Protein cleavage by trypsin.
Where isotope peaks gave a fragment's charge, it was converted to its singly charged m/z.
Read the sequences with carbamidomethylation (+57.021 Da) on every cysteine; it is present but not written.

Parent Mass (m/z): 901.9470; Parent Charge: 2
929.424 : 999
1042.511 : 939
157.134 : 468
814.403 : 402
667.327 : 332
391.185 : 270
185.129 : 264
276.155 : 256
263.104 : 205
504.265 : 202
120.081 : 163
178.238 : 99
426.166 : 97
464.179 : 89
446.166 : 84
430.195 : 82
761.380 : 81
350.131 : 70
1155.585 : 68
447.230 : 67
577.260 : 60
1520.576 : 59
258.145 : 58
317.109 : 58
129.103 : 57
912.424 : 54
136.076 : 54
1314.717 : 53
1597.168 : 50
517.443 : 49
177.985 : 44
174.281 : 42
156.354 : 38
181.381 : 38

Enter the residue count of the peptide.
Its length is 15 residues.

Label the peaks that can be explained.
mz,ion
120.081,imm(F)
129.103,y1-H2O
136.076,imm(Y)
157.134,a2
185.129,b2
258.145,y2-H2O
263.104,internal-FD
276.155,y2
317.109,internal-DSN
391.185,y3
426.166,internal-N[Deamidated]FY
430.195,internal-DSNI
447.230,b4
464.179,internal-FDSN
504.265,y4
667.327,y5
761.380,b7
814.403,y6
929.424,y7
1042.511,y8
1155.585,y9

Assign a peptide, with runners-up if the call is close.
AIFDSNIIN[Deamidated]FYLDEK (firm, 99%)